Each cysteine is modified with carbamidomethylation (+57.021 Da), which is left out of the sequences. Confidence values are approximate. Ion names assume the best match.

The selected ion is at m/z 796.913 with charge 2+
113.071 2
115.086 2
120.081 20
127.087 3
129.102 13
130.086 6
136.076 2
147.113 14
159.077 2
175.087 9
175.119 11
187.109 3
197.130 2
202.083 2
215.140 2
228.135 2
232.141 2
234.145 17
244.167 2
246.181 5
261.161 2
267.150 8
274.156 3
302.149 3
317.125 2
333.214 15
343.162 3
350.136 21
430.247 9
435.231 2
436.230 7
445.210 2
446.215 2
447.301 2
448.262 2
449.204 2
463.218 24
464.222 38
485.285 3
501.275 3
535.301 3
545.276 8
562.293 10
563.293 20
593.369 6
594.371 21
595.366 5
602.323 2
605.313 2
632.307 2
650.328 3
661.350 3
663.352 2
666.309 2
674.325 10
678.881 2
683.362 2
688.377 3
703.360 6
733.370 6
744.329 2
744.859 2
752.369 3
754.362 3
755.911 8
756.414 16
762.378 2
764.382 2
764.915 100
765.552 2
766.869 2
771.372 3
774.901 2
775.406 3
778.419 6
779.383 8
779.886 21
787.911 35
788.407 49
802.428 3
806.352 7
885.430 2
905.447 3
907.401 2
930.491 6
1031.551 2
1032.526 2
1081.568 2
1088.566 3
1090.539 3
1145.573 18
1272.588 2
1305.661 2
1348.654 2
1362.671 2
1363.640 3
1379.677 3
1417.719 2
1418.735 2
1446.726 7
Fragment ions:
| m/z | ion |
|---|---|
| 129.102 | y1-H2O |
| 130.086 | y1-NH3 |
| 147.113 | y1 |
| 246.181 | y2 |
| 430.247 | y3-H2O |
| 448.262 | y3 |
| 485.285 | b4 |
| 545.276 | y4-NH3 |
| 562.293 | y4 |
| 602.323 | y10-H2O++ |
| 663.352 | y5 |
| 674.325 | b11++ |
| 703.360 | b6 |
| 764.915 | precursor-CH4SO++ |
| 787.911 | precursor-H2O++ |
| 788.407 | precursor-NH3++ |
| 802.428 | b7 |
| 930.491 | b8 |
| 1031.551 | b9 |
| 1090.539 | y9-H2O |
| 1145.573 | b10 |
| 1418.735 | y12-H2O |
| 1446.726 | b12 |
Interpretation: RSQLAM[Oxidation]VQTNW[Oxidation]VK, probability 90%
Modified residues: oxidation on M6 and oxidation on W11; Monoisotopic mass: 1591.8141 Da; Matched intensity: 43%; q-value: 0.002; Observed mass: 1591.811 Da; Residues the ladder does not order: R1-L4, A5-M6

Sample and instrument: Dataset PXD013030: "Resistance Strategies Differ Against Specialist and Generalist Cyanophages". The sample: organism: Synechococcus; treatment: cyanophage infection. The peptides come from proteins digested with trypsin. Mass spectrometer: Q Exactive. Fragmentation method: HCD.